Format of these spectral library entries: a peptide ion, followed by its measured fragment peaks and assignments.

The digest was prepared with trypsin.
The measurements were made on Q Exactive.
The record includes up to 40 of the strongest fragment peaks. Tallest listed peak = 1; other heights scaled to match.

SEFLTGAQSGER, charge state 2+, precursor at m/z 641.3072
| 102.0549 | 0.062 | (immonium E);
| 110.0711 | 0.102 |;
| 120.0805 | 0.666 | (immonium F);
| 126.0543 | 0.026 |;
| 129.1022 | 0.037 |;
| 130.0855 | 0.026 |;
| 135.8759 | 0.019 |;
| 136.0750 | 0.040 |;
| 154.0488 | 0.058 |;
| 155.0808 | 0.031 |;
| 159.0759 | 0.019 | (int(TG));
| 171.0768 | 0.032 |;
| 175.1183 | 0.164 | (y1+);
| 187.0708 | 0.019 | (int(GE));
| 189.0867 | 0.283 | (a2+);
| 215.1382 | 0.028 | (int(LT));
| 217.0811 | 0.724 | (b2+);
| 226.1183 | 0.028 |;
| 233.1643 | 0.140 | (int(FL-CO));
| 261.1583 | 0.040 | (int(FL));
| 301.4716 | 0.020 |;
| 326.5641 | 0.018 |;
| 361.1805 | 0.041 | (y3+);
| 364.1490 | 0.203 | (b3+);
| 419.1335 | 0.029 |;
| 442.5115 | 0.041 |;
| 442.5707 | 0.030 |;
| 448.2161 | 0.037 | (y4+);
| 503.7630 | 0.021 |;
| 560.2383 | 0.022 |;
| 576.2753 | 0.046 | (y5+);
| 647.3088 | 0.081 | (y6+);
| 687.3002 | 0.035 | (y7-NH3+);
| 704.3297 | 0.542 | (y7+);
| 765.9277 | 0.028 |;
| 805.3752 | 1.000 | (y8+);
| 900.4423 | 0.033 | (y9-H2O+);
| 918.4589 | 0.264 | (y9+);
| 997.3352 | 0.033 |;
| 1065.5350 | 0.147 | (y10+)
Assignment confidence: secure

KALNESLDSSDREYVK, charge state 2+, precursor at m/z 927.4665
| 129.1020 | 0.073 | (y1-H2O+);
| 147.1131 | 0.028 | (y1+);
| 197.1657 | 0.015 |;
| 200.0223 | 0.034 |;
| 246.1819 | 0.018 | (y2+);
| 295.2136 | 0.035 | (b3-H2O+);
| 311.2071 | 0.012 |;
| 313.2242 | 0.033 | (b3+);
| 382.2461 | 0.014 |;
| 410.2408 | 0.037 | (b4-NH3+);
| 538.2925 | 0.015 | (y4+);
| 539.2849 | 0.013 | (b5-NH3+);
| 556.3101 | 0.016 | (b5+);
| 694.3883 | 0.080 | (y5+);
| 790.8804 | 0.014 |;
| 791.3876 | 0.041 |;
| 804.8802 | 0.011 | (b14++);
| 805.3818 | 0.035 |;
| 828.4018 | 0.022 |;
| 840.4175 | 0.017 |;
| 855.3996 | 0.042 |;
| 863.4220 | 0.049 | (y15++);
| 871.4618 | 0.028 | (b8+);
| 896.4501 | 0.017 | (y7+);
| 910.4432 | 0.012 |;
| 970.4227 | 0.016 |;
| 983.4812 | 0.231 | (y8+);
| 997.3636 | 0.012 |;
| 1081.4956 | 0.011 | (y9-NH3+);
| 1098.5039 | 0.100 | (y9+);
| 1211.5850 | 0.066 | (y10+);
| 1298.6233 | 0.250 | (y11+);
| 1427.6637 | 0.080 | (y12+);
| 1524.6930 | 0.014 | (y13-NH3+);
| 1541.7141 | 0.074 | (y13+);
| 1654.7915 | 0.105 | (y14+);
| 1707.8123 | 0.124 | (b15+);
| 1726.8213 | 0.156 |;
| 1836.9117 | 0.175 |;
| 1853.9283 | 1.000 | (parent+)
Assignment confidence: secure